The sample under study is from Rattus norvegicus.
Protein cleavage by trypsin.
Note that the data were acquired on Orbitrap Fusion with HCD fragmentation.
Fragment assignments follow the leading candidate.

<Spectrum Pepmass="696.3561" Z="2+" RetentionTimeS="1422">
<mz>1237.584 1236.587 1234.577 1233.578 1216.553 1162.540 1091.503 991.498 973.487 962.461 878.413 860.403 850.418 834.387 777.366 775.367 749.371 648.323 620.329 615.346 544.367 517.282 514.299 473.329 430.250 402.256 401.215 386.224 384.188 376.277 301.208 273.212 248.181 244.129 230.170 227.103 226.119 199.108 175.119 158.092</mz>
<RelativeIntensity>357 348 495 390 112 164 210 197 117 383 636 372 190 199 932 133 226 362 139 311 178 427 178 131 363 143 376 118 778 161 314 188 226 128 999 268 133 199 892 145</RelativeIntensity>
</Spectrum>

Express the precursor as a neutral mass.
Multiplying (m/z − 1.00728) by 2 gives a neutral mass of 1390.698 Da.

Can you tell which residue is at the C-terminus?
Arginine [R].

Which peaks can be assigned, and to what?
y1 175.119, y3 401.215, y4 514.299, y5 615.346, y8 962.461, y9 1091.503, b1 301.208, b2 430.250, b3 517.282, b4 648.323, b5 777.366, b6 878.413, b7 991.498, y1-NH3 158.092, y3-NH3 384.188, b6-H2O 860.403, b7-H2O 973.487, a1 273.212, a2 402.256, a4 620.329, a5 749.371, a6 850.418, PE-CO internal 199.108, PE internal 227.103, tag ion 230.170

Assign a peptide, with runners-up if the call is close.
[TMT6plex]-AESMETLPER
Assignment confidence: 99%

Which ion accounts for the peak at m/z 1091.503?
At m/z 1091.503: y9, corresponding to the last 9 residues (ESMETLPER), charge 1+.